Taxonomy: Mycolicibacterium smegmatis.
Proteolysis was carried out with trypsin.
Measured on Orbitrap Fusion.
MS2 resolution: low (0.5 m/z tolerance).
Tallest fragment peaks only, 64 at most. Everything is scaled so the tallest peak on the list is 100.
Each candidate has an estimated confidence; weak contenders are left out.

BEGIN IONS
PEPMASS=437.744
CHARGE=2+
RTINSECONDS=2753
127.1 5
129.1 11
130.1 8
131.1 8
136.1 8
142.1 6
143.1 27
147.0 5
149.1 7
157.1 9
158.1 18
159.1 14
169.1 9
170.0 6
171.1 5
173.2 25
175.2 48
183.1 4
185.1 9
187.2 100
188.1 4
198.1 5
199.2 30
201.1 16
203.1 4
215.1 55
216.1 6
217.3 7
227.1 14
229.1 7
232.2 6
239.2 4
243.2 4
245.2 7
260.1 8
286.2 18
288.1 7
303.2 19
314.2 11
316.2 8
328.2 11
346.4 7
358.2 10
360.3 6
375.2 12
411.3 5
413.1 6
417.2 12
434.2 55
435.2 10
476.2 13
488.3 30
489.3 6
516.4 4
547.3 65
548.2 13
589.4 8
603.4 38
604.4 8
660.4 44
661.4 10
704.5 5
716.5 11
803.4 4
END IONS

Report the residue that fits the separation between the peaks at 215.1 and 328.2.
Measured gap 113.1 versus residue mass 113.1: a match to leucine or isoleucine (L/I).

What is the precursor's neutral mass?
Applying (m/z − 1.00728) × 2 yields 873.473 Da.

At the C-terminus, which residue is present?
R, that is, arginine.

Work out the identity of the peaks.
y1-H2O at 157.1, y1-NH3 at 158.1, y1 at 175.2, a2 at 187.2, b2 at 215.1, y2 at 232.2, y3-NH3 at 286.2, y3 at 303.2, b3 at 328.2, y4-NH3 at 417.2, y4 at 434.2, y4 13C at 435.2, y5 at 547.3, y5 13C at 548.2, y6 at 660.4, y6 13C at 661.4

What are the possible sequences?
DVIIMAGR (high); alternatively VDLLVC[Carbamidomethyl]R (very low)
The evidence is split between these peptides.

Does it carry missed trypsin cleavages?
No missed sites.